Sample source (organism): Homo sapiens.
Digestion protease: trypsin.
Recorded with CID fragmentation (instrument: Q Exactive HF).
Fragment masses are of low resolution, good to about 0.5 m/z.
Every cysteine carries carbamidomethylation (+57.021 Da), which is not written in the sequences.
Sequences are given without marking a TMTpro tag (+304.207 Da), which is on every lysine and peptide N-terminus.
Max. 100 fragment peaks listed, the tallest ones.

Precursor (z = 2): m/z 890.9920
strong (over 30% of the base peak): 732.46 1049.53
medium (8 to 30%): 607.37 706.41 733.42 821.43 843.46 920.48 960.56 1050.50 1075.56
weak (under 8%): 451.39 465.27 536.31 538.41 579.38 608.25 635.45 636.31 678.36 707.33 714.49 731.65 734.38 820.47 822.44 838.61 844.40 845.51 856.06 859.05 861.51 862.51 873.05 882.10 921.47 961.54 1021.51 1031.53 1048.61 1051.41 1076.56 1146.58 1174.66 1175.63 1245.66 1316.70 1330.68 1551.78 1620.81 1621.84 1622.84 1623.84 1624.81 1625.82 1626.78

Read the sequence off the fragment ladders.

The precursor ion (m/z 890.9920, charge 2+) has a neutral mass of 1779.969 Da.

The y series goes from the C-terminus, and its starting value is water plus a proton (19.018):
y1 451.39: +432.37 = K(+304.21)
y2 538.41: +87.02 = S
y3 635.45: +97.04 = P
y4 732.46: +97.01 = P
y5 861.51: +129.05 = E
y6 960.56: +99.05 = V
y7 1075.56: +115.00 = D
y8 1174.66: +99.10 = V
y9 1245.66: +71.00 = A
y10 1316.70: +71.04 = A
Gap between the last y ion and the whole peptide (MH+): 464.28 = C(+57.02) with the terminal +304.21

b ions in order from the N-terminus, measured from a proton (1.007):
b1 465.27: +464.26 = C(+57.02) with the terminal +304.21
b2 536.31: +71.04 = A
b3 607.37: +71.06 = A
b4 706.41: +99.04 = V
b5 821.43: +115.02 = D
b6 920.48: +99.05 = V
b7 1049.53: +129.05 = E
b8 1146.58: +97.05 = P
b10 1330.68: +184.10 = a gap consistent with A + L/I, or P + S
The gap from the last b ion to the whole peptide (MH+, less water) is 432.29, which corresponds to K(+304.21)

Match: CAAVDVEPPSK, calculated mass 1779.969 Da.

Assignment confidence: confident, 99%
Fragment matches: 732.46 (y4), 1049.53 (b7), 821.43 (b5), 920.48 (b6), 706.41 (b4), 1050.50 (b7 M+1), 960.56 (y6), 733.42 (y4 M+1), 1075.56 (y7), 607.37 (b3), 843.46 (y5-H2O), 861.51 (y5), 635.45 (y3), 1174.66 (y8), 465.27 (b1), 536.31 (b2), 822.44 (b5 M+1), 882.10 (prec-H2O(2+)), 538.41 (y2), 1146.58 (b8), 451.39 (y1), 1316.70 (y10), 1076.56 (y7 M+1), 921.47 (b6 M+1), 1021.51 (a7), 1245.66 (y9), 961.54 (y6 M+1), 707.33 (b4 M+1), 608.25 (b3 M+1), 1330.68 (b10), 1175.63 (y8 M+1), 862.51 (y5 M+1), 1031.53 (b7-H2O), 636.31 (y3 M+1), 579.38 (a3)